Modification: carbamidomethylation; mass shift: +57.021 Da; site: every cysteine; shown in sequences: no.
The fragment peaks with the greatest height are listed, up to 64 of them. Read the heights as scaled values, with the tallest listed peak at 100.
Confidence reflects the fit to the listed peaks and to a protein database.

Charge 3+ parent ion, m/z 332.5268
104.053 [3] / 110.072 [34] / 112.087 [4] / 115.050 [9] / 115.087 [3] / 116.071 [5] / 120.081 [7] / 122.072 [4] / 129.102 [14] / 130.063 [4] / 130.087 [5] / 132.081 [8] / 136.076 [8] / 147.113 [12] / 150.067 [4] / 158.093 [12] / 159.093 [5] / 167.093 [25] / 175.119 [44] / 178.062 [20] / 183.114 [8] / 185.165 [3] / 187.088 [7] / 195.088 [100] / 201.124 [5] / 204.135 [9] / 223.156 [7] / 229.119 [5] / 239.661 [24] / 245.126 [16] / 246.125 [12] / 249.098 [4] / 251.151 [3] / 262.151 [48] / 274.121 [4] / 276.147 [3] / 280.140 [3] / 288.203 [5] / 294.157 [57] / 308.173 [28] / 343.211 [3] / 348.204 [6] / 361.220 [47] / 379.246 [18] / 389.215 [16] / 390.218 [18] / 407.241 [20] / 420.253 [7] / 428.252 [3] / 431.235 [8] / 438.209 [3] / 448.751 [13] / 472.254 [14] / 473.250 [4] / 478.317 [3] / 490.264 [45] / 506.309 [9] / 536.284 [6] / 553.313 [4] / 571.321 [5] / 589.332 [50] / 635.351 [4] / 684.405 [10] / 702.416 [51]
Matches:
1. VGHIVEVSR, 99%
Calculated mass: 994.5560 Da | Cleavages seen: 7 of 8 | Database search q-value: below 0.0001 | Order not shown by the fragments: G2-H3
Peak identities:
175.119,y_1
262.151,y_2
361.220,y_3
490.264,y_4
589.332,y_5
702.416,y_6
448.751,y_8 2+
294.157,b_3
407.241,b_4
506.309,b_5
635.351,b_6
158.093,y_1-NH3
245.126,y_2-NH3
343.211,y_3-H2O
472.254,y_4-H2O
571.321,y_5-H2O
684.405,y_6-H2O
276.147,b_3-H2O
129.102,a_2
379.246,a_4
478.317,a_5
167.093,int(GH-CO)
195.088,int(GH)
201.124,int(VE-CO)
223.156,int(HI-CO)
229.119,int(VE)
251.151,int(HI)
308.173,int(GHI)
110.072,imm H
112.087,imm R-NH3

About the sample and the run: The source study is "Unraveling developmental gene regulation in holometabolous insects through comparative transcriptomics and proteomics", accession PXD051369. The sample under study is from Bombyx mori. The sample: material: whole animal; time: pupa, day 3 post-pupation; stage: pupa. The digesting enzyme was trypsin. MS/MS on Orbitrap Exploris 480, fragmentation by HCD.